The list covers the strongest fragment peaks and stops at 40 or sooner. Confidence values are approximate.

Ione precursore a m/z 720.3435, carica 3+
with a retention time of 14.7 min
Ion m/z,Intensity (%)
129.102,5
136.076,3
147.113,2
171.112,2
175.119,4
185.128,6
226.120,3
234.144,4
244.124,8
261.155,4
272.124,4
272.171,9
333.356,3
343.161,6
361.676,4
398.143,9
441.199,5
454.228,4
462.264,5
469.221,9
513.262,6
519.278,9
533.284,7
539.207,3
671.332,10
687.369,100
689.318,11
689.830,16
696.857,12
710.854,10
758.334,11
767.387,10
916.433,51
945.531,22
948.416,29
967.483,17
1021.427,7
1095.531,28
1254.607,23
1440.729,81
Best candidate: VAN(deam)GVAASSAAGTGQNDPAGDISK, highly likely, 85%; else something else, less likely, 15%
Mods: deamidation on N3 | Precursor mass error: -2.4 ppm | Cleavages seen: 10 of 23 | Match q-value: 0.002 | Protein's organism: Chlamydomonas reinhardtii
Peak assignments: 687.369 y7, 916.433 y9, 671.332 b8, 519.278 y5, 343.161 b4, 513.262 b6, 129.102 y1-H2O, 462.264 y4, 234.144 y2, 454.228 internal PAGDI, 272.124 internal N(deam)GV, 226.120 internal PAG, 171.112 b2, 147.113 y1

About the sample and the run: The sample was obtained from Chlamydomonas reinhardtii. Sample details: material: cells, membrane-enriched pellet; treatment: UV-B; time: 16 h; medium: High Salt Medium. The digestion used trypsin. Which instrument? Q Exactive HF.